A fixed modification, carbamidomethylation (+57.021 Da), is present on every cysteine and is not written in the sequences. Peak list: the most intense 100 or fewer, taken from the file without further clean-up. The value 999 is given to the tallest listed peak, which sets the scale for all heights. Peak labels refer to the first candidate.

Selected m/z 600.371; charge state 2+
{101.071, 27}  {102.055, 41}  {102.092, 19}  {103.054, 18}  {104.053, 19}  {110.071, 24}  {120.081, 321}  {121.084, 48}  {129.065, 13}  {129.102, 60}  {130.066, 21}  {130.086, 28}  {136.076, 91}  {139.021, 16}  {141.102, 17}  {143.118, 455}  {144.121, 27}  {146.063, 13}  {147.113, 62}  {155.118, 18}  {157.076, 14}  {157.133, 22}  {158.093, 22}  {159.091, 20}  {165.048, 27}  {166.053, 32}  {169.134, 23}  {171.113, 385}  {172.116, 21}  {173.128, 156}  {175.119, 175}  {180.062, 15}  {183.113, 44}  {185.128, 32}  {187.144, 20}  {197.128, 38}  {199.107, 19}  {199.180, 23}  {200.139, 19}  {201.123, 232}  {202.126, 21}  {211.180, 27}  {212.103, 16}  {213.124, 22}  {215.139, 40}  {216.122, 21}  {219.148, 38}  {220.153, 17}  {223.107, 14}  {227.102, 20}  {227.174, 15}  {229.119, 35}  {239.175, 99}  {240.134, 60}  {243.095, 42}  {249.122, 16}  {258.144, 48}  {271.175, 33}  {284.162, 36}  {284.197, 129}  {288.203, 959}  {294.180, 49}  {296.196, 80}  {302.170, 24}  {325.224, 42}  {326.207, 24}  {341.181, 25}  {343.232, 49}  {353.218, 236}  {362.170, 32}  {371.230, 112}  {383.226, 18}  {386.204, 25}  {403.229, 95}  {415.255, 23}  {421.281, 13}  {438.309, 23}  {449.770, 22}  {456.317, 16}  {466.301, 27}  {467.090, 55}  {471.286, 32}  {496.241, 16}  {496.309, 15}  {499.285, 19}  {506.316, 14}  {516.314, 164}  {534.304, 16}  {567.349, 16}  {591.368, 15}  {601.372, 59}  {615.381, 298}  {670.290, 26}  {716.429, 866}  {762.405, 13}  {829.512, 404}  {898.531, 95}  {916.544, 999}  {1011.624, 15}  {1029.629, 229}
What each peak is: 143.118 (a2), 144.121 (a2+i), 158.093 (y1-NH3), 171.113 (b2), 172.116 (b2+i), 173.128 (int. LS-CO), 175.119 (y1), 183.113 (int. LS-H2O), 187.144 (int. LT-CO), 197.128 (int. LT-H2O), 199.180 (int. LL-CO), 201.123 (int. LS), 202.126 (int. LS+i), 215.139 (int. LT), 227.174 (int. LL), 229.119 (int. LD), 271.175 (y2-NH3), 284.162 (int. SLT-H2O), 284.197 (b3), 288.203 (y2), 302.170 (int. SLT), 343.232 (a4), 353.218 (b4-H2O), 371.230 (b4), 386.204 (y3-NH3), 403.229 (y3), 415.255 (int. LSLT), 449.770 (y8-H2O²⁺), 466.301 (b5-H2O), 499.285 (y4-NH3), 506.316 (y9-H2O²⁺), 516.314 (y4), 567.349 (b6-H2O), 591.368 (parent-H2O²⁺), 615.381 (y5), 716.429 (y6), 829.512 (y7), 898.531 (y8-H2O), 916.544 (y8), 1011.624 (y9-H2O), 1029.629 (y9)
Candidate sequences:
#1 GLLSLTVLDLR | almost certain, 99%
Modified residues: none | Elemental formula: C54H98N14O16 | Calculated monoisotopic mass: 1198.7285 Da | Cleavages seen: 9 of 10 | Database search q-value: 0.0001 | Protein's organism: Danio rerio | Observed mass: 1198.727 Da | Order taken from the database: G1-L2

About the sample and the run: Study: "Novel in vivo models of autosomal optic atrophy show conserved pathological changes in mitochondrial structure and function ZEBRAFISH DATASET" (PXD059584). Organism: Danio rerio. Sample details: material: larval heads. Peptides were produced with trypsin as the protease. The measurements were made on Q Exactive. Charge deconvolution was applied to those fragments whose charge was readable.